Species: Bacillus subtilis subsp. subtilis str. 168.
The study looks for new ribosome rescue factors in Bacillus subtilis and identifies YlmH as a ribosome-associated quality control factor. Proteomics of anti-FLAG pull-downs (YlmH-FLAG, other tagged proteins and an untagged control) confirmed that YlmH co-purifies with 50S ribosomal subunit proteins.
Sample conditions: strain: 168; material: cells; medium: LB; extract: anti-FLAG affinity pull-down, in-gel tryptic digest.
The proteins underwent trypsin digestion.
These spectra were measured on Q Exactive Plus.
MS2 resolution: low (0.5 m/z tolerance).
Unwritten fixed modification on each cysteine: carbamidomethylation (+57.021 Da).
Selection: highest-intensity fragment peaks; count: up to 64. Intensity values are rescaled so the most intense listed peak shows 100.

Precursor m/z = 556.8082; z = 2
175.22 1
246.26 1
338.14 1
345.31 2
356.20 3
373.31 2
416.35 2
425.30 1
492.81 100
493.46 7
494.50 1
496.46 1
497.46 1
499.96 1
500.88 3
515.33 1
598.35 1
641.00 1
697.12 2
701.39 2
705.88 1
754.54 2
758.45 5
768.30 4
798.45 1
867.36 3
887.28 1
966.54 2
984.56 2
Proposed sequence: GAPEGWVAVVK, almost certain, 99%
Modified residues: none | Calculated mass: 1111.6026 Da | Precursor mass error: -0.7 ppm | Bonds covered: 4 of 10 | Source protein: Large ribosomal subunit protein uL16 (rplP, P14577) | Residues: 88-98 | Organism: Bacillus subtilis
Ion assignments: y9++ at 492.81, y7+ at 758.45, b8+ at 768.30, b9+ at 867.36